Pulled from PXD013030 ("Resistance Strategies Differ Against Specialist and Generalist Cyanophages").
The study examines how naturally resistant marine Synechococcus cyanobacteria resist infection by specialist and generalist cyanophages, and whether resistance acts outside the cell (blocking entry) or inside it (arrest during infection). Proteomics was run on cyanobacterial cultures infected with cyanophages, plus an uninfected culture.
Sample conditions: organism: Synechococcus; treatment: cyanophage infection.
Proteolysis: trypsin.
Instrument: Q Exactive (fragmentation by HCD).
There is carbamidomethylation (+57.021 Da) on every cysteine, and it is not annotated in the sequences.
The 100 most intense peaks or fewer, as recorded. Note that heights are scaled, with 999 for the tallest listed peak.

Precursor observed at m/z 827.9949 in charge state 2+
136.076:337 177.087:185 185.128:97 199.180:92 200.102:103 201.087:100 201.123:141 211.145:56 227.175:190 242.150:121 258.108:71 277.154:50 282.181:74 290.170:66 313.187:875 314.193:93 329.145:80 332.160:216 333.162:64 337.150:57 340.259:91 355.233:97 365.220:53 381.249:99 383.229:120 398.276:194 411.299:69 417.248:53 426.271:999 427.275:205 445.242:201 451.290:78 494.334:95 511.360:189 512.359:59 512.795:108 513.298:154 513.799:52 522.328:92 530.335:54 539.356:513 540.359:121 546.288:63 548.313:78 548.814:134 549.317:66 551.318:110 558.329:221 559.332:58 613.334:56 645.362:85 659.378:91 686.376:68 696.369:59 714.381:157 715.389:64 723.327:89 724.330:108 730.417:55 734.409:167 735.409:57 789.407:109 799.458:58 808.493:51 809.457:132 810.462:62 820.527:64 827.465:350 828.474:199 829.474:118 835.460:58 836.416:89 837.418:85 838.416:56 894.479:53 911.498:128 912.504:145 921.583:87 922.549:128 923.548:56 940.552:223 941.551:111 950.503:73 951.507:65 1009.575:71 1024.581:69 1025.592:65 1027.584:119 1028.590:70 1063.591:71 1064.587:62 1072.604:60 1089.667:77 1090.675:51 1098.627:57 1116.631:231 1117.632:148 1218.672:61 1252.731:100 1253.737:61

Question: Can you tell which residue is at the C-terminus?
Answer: A, alanine.

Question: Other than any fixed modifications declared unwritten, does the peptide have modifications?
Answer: None to report.

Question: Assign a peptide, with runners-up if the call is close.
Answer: IAQLIPLATPAYLLSA (99%)

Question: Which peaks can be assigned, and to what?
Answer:
- y2, 177.087
- y3, 290.170
- y7, 734.409
- y8, 835.460
- y11, 1116.631
- b2, 185.128
- b3, 313.187
- b4, 426.271
- b5, 539.356
- b8, 820.527
- b9, 921.583
- b11, 1089.667
- b12, 1252.731
- y5-18, 548.313
- y11-18, 1098.627
- b5-17, 522.328
- a4, 398.276
- a5, 511.360
- int(PLA), 282.181
- int(PAY), 332.160
- int(QLI), 355.233
- int(PLAT), 383.229
- int(PAYL), 445.242
- int(PLATPA), 551.318
- int(PAYLL), 558.329
- int(PAYLLS), 645.362
- imm Y, 136.076
- b3+i, 314.193
- int(PAY)+i, 333.162
- b4+i, 427.275
- a5+i, 512.359
- b5+i, 540.359
- int(PAYLL)+i, 559.332
- y7+i, 735.409
- b11+i, 1090.675
- y11+i, 1117.632
- b12+i, 1253.737

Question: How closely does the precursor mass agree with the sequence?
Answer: With a calculated m/z of 827.9925, the error comes to +2.8 ppm.